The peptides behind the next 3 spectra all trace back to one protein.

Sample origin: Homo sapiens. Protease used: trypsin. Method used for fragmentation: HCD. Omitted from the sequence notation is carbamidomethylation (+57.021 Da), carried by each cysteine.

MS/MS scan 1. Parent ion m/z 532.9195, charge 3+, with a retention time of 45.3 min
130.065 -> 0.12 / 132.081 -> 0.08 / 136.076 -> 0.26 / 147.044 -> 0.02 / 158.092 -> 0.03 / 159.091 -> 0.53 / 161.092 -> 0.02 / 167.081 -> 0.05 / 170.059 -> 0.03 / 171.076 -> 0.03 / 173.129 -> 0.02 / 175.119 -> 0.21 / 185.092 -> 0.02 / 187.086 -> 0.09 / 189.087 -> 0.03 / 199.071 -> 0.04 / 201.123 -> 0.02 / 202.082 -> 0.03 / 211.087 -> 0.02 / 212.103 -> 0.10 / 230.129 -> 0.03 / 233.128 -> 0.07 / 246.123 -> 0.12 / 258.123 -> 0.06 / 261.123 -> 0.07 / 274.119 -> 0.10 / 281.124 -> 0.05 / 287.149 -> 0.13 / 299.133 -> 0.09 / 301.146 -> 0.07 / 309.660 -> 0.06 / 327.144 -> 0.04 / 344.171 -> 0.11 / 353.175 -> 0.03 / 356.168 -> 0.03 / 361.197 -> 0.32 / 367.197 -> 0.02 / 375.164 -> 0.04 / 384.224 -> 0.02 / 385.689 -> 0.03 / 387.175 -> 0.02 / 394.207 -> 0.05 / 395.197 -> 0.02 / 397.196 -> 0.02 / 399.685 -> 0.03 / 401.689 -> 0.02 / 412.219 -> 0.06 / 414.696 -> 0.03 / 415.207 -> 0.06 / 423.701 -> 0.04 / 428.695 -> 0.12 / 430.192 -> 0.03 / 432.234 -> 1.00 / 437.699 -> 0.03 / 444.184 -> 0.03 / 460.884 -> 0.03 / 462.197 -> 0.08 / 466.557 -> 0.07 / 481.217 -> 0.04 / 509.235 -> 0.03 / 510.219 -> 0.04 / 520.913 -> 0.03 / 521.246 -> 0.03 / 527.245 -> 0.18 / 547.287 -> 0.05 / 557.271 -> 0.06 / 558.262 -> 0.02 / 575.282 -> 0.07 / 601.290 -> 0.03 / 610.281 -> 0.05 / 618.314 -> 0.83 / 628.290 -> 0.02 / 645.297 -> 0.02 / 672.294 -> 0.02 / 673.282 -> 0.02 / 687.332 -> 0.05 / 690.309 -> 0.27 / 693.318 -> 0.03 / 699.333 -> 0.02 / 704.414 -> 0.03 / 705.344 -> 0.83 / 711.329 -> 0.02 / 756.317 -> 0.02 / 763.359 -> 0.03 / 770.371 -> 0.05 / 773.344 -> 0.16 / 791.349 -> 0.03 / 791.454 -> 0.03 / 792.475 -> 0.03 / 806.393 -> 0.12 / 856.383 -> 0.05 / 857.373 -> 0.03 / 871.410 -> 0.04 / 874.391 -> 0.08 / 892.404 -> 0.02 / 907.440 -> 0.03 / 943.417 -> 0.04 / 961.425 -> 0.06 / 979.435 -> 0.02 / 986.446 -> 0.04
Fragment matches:
y_1 +R: 175.119
y_2 +W: 361.197
y_3 +A: 432.234
y_4 +W: 618.314
y_4(2+): 309.660
y_5 +S: 705.344
y_5(2+): 353.175
y_6 +T: 806.393
y_7 +T: 907.440
b_2 +YP: 261.123
b_3 +N: 375.164
b_4 +S: 462.197
b_5 +L: 575.282
b_6 +D: 690.309
b_7 +T: 791.349
b_8 +T: 892.404
b_9 +S: 979.435
y_1-NH3: 158.092
y_2-NH3: 344.171
y_3-NH3: 415.207
y_4-NH3: 601.290
y_4-NH3(2+): 301.146
y_5-H2O: 687.332
b_4-H2O: 444.184
b_5-H2O: 557.271
b_6-H2O: 672.294
b_6-NH3: 673.282
b_7-H2O: 773.344
b_8-H2O: 874.391
b_9-H2O: 961.425
a_2: 233.128
a_5: 547.287
a_7: 763.359
p-NH3(3+): 527.245
internal TS-CO: 161.092
internal TS-H2O: 171.076
internal SL-CO: 173.129
internal TS: 189.087
internal SL: 201.123
internal NS: 202.082
internal PN: 212.103
internal WA-CO: 230.129
internal SW-CO: 246.123
internal WA: 258.123
internal SW: 274.119
internal PNS-H2O: 281.124
internal PNS: 299.133
internal PNSL: 412.219
internal NSLD: 430.192
internal PNSLDT: 628.290
Imm-Y: 136.076
Imm-W: 159.091
Peptide: YPNSLDTTSWAWR [high, 99%]

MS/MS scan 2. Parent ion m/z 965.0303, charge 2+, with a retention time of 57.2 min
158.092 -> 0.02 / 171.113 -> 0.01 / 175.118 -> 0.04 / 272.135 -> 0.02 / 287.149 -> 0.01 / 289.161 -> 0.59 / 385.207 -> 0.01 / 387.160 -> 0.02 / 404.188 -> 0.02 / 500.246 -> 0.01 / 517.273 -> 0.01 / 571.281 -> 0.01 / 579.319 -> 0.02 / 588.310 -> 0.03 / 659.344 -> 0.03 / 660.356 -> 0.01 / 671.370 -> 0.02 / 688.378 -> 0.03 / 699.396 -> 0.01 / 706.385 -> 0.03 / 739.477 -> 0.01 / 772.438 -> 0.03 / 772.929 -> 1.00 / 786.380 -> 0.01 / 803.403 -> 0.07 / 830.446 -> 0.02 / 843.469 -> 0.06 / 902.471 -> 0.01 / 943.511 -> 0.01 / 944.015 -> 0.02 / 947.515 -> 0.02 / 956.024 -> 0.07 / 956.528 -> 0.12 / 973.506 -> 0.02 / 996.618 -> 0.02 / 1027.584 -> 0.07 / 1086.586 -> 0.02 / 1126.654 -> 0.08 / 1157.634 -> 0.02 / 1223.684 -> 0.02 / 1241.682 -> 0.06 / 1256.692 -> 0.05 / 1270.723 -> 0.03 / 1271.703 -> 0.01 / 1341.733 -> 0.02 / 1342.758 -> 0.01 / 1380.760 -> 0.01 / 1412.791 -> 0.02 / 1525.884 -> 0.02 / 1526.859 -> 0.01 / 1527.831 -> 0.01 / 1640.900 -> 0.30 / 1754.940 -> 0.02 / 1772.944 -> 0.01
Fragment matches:
y_1 +R: 175.118
y_3 +GG: 289.161
y_4 +D: 404.188
y_5 +L: 517.273
y_6 +A: 588.310
y_7 +A: 659.344
y_8 +L: 772.438
y_9 +A: 843.469
y_11 +AL: 1027.584
y_12 +V: 1126.654
y_13 +D: 1241.682
y_14(2+) +R: 699.396
y_15(2+) +F: 772.929
y_16(2+) +D: 830.446
b_2 +GL: 171.113
b_4 +VD: 385.207
b_6 +FR: 688.378
b_7 +D: 803.403
b_8 +V: 902.471
b_9 +A: 973.506
b_10 +L: 1086.586
b_11 +A: 1157.634
b_11(2+): 579.319
b_12 +L: 1270.723
b_13(2+) +A: 671.370
b_14 +A: 1412.791
b_15 +L: 1525.884
b_16 +D: 1640.900
b_18 +GG: 1754.940
y_1-NH3: 158.092
y_3-NH3: 272.135
y_4-NH3: 387.160
y_5-NH3: 500.246
y_6-NH3: 571.281
y_13-H2O: 1223.684
y_14-NH3: 1380.760
y_15-NH3: 1527.831
b_7-NH3: 786.380
p-H2O(2+): 956.024
p-H2O(2+)+i: 956.528
Peptide: GLVDFRDVALALAALDGGR [high, 99%]

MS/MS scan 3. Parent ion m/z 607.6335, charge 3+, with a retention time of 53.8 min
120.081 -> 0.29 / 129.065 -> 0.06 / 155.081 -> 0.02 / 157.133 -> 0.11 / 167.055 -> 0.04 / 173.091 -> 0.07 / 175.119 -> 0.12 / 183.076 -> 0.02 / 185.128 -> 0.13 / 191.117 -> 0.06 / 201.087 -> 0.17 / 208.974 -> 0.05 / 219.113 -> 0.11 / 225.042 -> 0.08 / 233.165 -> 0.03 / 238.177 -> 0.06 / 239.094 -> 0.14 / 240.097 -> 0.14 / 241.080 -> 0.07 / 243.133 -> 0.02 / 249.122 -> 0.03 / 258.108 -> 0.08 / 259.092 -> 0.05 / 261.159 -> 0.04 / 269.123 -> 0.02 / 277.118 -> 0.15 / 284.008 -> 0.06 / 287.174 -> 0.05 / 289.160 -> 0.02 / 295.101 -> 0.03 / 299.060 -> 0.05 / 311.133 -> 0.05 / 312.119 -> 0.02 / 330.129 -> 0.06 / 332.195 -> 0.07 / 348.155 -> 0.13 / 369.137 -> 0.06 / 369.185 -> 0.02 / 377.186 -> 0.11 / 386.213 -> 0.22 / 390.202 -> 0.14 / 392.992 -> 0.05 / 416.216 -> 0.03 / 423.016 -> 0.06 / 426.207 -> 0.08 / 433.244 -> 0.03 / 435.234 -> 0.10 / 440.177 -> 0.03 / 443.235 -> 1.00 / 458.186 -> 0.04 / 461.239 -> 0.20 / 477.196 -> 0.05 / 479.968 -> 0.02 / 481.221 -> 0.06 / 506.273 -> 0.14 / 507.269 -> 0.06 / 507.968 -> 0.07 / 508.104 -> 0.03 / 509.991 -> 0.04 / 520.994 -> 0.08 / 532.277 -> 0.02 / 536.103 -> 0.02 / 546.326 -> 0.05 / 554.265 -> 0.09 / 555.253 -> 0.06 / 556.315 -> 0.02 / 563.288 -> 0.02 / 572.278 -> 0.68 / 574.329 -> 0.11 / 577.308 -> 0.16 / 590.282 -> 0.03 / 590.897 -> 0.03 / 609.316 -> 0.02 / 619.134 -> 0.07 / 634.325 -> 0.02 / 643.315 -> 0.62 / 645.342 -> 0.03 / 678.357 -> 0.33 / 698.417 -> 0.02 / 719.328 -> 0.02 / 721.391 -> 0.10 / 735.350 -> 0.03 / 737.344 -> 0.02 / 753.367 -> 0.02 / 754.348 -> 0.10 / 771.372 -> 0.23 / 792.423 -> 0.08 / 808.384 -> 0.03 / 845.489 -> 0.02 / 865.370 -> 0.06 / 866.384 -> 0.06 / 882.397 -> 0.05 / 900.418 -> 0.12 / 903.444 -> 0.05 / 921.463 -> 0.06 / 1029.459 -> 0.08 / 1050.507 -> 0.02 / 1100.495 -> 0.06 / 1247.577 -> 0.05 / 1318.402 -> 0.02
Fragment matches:
y_1 +R: 175.119
y_2 +N: 289.160
y_3 +P: 386.213
y_4 +G: 443.235
y_5 +E: 572.278
y_6 +A: 643.315
y_7 +Q: 771.372
y_8 +E: 900.418
y_9 +E: 1029.459
y_10 +A: 1100.495
b_2 +LA: 185.128
b_3 +F: 332.195
b_4 +E: 461.239
b_6 +LF: 721.391
b_7 +A: 792.423
b_8 +E: 921.463
b_9 +E: 1050.507
y_3-NH3: 369.185
y_4-NH3: 426.207
y_5-H2O: 554.265
y_5-NH3: 555.253
y_7-H2O: 753.367
y_7-NH3: 754.348
y_7-H2O(2+): 377.186
y_8-H2O: 882.397
b_5-H2O: 556.315
a_2: 157.133
a_4: 433.244
internal GP: 155.081
internal AE-CO: 173.091
internal AE-H2O: 183.076
internal AF-CO: 191.117
internal AE: 201.087
internal AF: 219.113
internal LF-CO: 233.165
internal EQ-H2O: 240.097
internal EE-H2O: 241.080
internal EL: 243.133
internal FE-CO: 249.122
internal EQ: 258.108
internal EE: 259.092
internal LF: 261.159
internal GPN: 269.123
internal FE: 277.118
internal AEE-H2O: 312.119
internal AEE: 330.129
internal AFE: 348.155
internal FEL: 390.202
internal AEEQ: 458.186
internal FAEE: 477.196
Imm-F: 120.081
Peptide: LAFELFAEEQAEGPNR [high, 99%]

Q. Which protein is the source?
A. Lysophospholipid acyltransferase LPCAT4 (LPCAT4, Q643R3).

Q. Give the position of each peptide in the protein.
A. YPNSLDTTSWAWR (233-245), GLVDFRDVALALAALDGGR (385-403), LAFELFAEEQAEGPNR (411-426).

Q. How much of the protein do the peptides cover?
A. covered=48; length=524 residues; coverage=9%